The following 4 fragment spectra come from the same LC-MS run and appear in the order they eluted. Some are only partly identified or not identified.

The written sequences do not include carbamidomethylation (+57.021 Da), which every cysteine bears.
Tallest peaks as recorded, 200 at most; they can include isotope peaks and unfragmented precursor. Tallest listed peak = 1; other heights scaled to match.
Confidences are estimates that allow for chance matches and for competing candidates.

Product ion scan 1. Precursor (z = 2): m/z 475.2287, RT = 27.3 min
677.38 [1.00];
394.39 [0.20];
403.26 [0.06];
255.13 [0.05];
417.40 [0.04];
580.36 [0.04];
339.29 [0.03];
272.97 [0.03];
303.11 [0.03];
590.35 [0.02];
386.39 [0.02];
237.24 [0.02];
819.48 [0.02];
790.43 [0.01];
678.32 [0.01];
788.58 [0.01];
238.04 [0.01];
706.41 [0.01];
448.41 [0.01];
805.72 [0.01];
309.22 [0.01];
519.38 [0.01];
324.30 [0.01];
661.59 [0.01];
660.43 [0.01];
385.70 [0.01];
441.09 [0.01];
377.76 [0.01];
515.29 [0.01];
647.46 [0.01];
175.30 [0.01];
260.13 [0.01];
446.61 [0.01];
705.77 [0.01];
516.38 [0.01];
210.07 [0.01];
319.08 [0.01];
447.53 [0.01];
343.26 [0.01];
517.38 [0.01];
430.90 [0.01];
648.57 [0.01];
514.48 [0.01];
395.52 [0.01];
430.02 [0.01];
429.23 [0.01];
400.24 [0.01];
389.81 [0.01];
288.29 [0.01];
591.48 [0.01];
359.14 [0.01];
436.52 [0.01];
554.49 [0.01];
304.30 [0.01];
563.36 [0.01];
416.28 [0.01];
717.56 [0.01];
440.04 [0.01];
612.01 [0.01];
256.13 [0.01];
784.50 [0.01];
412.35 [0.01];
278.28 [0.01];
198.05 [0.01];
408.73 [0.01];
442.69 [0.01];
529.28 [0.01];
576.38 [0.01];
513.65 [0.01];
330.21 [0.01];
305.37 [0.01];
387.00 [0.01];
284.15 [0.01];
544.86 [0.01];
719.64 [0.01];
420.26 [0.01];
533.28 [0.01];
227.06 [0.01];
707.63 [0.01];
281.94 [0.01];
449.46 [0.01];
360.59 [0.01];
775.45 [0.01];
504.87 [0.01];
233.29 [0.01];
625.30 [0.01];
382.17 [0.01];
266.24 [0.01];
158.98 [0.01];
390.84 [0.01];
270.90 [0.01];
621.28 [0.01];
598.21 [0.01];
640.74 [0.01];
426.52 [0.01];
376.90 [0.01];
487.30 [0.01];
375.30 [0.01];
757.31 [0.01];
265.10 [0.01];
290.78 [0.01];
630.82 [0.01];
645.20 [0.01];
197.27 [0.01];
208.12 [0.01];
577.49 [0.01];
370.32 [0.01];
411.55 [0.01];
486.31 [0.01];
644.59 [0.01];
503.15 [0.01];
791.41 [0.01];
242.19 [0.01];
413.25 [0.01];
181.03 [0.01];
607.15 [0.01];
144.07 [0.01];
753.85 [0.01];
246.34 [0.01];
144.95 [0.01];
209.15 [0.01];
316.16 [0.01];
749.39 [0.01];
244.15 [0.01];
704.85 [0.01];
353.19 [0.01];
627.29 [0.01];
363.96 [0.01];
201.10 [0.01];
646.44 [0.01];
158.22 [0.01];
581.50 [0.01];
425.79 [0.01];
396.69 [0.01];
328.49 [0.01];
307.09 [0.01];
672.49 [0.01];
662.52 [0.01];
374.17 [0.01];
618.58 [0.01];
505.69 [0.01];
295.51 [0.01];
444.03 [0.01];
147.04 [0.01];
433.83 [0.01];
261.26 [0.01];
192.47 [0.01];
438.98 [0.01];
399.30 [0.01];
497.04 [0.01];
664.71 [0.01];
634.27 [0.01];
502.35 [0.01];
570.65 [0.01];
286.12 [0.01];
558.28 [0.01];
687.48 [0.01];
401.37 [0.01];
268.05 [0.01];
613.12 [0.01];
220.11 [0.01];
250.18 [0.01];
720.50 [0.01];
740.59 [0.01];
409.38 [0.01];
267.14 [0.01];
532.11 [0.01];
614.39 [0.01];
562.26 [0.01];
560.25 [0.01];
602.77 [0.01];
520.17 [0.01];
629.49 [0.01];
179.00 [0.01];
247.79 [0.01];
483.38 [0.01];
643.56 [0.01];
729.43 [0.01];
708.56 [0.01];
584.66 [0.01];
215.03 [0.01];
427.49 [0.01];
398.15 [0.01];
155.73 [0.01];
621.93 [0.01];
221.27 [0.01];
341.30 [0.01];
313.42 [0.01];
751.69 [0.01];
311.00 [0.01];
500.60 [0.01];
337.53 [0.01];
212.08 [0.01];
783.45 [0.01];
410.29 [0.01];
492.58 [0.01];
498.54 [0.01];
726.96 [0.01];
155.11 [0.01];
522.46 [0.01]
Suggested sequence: GSQPYNQR
Estimated confidence: almost certain, 99%
Alternatives: n/a
Elemental formula: C39H60N14O14; Precursor error: +1.6 ppm; Explained intensity: 62%; Protein match: Plasmolipin (PLLP, A6H7B0)
Explained peaks: 303.11: y2, 417.40: y3, 580.36: y4, 677.38: y5, 339.29: y5^2, 403.26: y6^2, 272.97: b3, 394.39: y6-H2O^2, 255.13: b3-H2O, 581.50: y4 isotope, 678.32: y5 isotope

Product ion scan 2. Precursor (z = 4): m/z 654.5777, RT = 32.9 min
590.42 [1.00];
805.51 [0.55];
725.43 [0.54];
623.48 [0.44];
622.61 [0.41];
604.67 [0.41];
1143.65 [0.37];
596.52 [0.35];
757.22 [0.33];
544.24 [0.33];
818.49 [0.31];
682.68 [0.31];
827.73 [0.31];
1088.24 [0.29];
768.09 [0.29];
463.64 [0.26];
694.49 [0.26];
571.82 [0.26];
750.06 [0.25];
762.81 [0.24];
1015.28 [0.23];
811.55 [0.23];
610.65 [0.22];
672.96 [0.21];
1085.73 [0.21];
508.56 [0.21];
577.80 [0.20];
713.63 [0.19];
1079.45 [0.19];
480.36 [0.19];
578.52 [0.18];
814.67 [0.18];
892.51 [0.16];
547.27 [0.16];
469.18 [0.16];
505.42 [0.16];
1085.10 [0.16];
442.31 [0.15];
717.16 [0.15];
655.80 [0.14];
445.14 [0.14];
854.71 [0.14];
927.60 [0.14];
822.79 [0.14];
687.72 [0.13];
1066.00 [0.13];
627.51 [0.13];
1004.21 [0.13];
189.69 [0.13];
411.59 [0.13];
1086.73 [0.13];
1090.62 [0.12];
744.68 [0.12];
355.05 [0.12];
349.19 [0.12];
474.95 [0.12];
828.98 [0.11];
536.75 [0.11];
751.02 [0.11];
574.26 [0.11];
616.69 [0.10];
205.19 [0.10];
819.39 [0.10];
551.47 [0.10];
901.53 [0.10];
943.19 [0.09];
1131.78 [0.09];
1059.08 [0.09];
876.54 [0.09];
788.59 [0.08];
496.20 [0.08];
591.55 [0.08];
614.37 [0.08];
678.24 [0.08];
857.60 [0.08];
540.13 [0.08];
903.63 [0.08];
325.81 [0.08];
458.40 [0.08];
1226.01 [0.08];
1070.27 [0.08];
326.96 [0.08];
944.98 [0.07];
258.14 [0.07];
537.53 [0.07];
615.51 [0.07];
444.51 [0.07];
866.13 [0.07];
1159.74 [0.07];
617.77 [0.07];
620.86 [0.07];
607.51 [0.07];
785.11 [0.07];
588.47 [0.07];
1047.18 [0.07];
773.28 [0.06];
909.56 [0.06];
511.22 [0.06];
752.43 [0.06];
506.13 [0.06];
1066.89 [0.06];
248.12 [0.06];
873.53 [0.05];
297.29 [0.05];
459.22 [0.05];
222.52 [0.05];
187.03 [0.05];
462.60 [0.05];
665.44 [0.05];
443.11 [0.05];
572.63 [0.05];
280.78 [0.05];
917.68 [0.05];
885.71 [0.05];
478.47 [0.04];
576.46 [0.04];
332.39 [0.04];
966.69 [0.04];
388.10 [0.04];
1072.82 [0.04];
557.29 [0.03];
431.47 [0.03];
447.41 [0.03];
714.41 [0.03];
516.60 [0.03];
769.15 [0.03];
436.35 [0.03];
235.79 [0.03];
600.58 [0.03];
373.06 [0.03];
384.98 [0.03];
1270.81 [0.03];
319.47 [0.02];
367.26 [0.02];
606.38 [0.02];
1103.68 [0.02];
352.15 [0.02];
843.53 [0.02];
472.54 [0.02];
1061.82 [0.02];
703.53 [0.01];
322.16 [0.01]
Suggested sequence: none found

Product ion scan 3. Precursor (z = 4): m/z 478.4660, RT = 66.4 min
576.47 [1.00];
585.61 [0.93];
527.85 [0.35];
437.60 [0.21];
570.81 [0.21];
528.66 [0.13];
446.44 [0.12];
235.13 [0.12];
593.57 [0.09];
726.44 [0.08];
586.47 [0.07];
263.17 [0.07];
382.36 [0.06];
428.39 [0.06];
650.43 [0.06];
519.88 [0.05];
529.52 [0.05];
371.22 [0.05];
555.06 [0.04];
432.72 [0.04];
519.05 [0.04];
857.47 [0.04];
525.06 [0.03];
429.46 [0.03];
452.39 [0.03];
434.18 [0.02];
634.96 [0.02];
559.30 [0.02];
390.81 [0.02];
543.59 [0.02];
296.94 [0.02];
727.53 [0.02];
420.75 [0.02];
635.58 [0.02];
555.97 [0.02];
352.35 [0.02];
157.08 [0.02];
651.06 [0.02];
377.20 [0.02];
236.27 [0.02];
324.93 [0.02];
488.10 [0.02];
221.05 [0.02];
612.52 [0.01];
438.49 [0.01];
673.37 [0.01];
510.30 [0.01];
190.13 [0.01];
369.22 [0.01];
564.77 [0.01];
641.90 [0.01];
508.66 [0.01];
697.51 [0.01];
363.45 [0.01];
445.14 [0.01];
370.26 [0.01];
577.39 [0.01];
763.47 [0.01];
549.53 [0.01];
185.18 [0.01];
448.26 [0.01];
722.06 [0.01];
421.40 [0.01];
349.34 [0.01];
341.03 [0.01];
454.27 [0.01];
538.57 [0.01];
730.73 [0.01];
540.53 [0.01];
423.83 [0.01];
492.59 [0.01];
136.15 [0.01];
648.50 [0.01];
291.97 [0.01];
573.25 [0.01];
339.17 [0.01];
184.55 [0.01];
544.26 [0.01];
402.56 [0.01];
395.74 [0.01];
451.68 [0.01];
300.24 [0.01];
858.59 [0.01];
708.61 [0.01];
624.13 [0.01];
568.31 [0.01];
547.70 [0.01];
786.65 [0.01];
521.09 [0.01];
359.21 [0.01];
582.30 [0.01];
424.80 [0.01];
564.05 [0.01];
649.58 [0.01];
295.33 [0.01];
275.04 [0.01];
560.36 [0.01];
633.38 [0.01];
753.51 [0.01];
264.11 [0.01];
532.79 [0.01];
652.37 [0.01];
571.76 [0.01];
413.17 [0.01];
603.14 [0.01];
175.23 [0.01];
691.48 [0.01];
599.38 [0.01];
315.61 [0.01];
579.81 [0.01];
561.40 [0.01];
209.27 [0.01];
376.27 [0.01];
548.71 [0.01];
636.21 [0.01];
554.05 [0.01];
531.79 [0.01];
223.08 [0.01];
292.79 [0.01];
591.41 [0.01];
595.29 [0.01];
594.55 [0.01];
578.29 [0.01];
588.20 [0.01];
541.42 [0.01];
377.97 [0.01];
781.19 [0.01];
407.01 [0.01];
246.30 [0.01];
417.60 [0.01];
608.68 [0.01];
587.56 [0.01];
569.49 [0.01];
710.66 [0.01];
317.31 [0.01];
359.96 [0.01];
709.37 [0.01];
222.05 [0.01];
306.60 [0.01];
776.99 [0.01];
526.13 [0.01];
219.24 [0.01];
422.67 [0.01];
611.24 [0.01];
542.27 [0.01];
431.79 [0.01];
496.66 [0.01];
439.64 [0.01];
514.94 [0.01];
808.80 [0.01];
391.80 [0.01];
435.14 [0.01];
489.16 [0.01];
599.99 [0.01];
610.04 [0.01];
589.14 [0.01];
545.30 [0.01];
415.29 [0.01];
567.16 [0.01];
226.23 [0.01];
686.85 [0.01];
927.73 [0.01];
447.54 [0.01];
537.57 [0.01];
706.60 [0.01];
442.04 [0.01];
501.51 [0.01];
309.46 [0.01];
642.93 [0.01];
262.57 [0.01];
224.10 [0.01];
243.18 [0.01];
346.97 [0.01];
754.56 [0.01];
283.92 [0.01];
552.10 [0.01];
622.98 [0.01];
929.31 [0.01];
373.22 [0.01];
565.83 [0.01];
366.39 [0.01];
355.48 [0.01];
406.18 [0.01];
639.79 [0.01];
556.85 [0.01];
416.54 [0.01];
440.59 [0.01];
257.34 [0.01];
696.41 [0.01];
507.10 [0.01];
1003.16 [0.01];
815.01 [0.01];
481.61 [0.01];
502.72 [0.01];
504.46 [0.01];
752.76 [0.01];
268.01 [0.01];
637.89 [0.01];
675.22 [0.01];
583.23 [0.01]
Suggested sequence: SPPGLCNMYQDGHHAAR
Estimated confidence: almost certain, 99%
Alternatives: n/a
Elemental formula: C79H119N27O25S2; Precursor error: +1.9 ppm; Explained intensity: 39%; Protein match: Myelin basic protein (MBP, A0ABI0P6E6)
Explained peaks: 382.36: y7^2, 446.44: y8^2, 527.85: y9^2, 593.57: y10^2, 650.43: y11^2, 525.06: y13^3, 576.47: y15^3, 452.39: b5, 726.44: b7, 857.47: b8, 437.60: y8-H2O^2 or y8-NH3^2, 727.53: b7 isotope, 858.59: b8 isotope

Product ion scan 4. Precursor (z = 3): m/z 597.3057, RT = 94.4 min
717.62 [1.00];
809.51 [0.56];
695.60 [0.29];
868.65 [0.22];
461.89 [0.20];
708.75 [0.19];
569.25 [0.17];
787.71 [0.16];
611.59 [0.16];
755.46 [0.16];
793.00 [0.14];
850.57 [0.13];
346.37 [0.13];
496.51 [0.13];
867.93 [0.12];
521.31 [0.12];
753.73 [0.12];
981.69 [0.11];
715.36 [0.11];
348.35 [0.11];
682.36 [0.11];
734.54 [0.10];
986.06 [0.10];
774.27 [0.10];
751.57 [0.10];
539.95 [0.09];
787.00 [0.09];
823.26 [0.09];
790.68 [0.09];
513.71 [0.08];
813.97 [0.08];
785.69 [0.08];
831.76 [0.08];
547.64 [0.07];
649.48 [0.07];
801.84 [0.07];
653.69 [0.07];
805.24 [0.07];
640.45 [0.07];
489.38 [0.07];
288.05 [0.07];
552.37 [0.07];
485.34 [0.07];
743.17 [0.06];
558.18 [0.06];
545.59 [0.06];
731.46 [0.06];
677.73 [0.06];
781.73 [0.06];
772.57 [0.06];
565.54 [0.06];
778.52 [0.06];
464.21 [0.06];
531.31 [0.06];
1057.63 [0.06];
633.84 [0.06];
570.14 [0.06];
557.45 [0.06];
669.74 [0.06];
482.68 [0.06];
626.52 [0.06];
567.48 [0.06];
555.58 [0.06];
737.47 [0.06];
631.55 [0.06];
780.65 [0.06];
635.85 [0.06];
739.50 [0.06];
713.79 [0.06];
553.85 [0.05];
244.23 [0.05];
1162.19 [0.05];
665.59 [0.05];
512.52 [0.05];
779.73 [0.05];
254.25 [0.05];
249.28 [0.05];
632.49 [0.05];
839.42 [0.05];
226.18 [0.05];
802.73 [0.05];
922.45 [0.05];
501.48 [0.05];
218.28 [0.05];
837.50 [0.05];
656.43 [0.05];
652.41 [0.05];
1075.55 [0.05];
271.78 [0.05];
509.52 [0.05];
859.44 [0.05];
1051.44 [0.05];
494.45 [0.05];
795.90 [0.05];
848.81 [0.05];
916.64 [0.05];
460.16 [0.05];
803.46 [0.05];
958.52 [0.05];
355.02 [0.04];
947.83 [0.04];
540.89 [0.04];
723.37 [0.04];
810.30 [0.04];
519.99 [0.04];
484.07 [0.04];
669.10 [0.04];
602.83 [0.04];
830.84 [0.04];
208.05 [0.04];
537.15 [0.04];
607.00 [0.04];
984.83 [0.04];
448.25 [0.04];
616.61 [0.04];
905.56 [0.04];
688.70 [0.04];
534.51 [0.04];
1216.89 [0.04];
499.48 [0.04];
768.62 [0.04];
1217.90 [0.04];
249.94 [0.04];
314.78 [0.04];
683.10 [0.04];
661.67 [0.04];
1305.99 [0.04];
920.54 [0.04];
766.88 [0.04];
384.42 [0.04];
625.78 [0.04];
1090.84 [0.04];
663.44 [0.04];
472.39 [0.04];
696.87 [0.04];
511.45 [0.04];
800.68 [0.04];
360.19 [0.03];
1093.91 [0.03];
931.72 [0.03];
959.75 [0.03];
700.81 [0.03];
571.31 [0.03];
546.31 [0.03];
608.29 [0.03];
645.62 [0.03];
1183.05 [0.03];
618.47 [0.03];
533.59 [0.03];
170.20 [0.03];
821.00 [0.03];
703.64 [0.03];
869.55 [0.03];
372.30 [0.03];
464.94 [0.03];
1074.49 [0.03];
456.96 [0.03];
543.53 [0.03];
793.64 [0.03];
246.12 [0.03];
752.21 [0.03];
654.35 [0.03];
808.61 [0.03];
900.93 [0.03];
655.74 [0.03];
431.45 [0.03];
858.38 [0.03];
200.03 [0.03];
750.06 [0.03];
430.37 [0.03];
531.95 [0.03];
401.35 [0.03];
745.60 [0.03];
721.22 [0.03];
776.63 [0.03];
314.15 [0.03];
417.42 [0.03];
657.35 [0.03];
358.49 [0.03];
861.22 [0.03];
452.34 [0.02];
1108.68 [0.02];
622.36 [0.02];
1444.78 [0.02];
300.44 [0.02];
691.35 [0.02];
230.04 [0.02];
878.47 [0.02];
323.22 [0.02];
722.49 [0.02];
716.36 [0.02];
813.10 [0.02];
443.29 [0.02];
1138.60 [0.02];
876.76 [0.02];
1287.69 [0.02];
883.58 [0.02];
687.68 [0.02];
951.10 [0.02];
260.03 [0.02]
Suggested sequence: (+42.01)-ADKPDLGEINSFDKAK
Estimated confidence: almost certain, 99%
Alternatives: n/a
Elemental formula: C78H124N20O28; Precursor error: +3.3 ppm; Explained intensity: 28%; Protein match: Thymosin beta-10 (TMSB10, P21752)
Explained peaks: 218.28: y2, 346.37: y3, 695.60: y6, 348.35: y6^2, 809.51: y7, 461.89: y8^2, 1108.68: y10, 611.59: y11^2, 717.62: y13^2, 569.25: b5, 682.36: b6, 739.50: b7, 868.65: b8, 981.69: b9, 1444.78: b13, 787.00: b14^2, 850.57: b8-H2O, 570.14: b5 isotope, 869.55: b8 isotope

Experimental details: Taxon: Bos taurus. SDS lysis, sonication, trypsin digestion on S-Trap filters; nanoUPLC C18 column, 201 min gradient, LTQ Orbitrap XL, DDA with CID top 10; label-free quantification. The sample: material: brain cortex; health: healthy; treatment: adult (7-12 years). Cleaved with trypsin. The data were collected using CID fragmentation. Expect fragment mass errors of up to 0.5 m/z.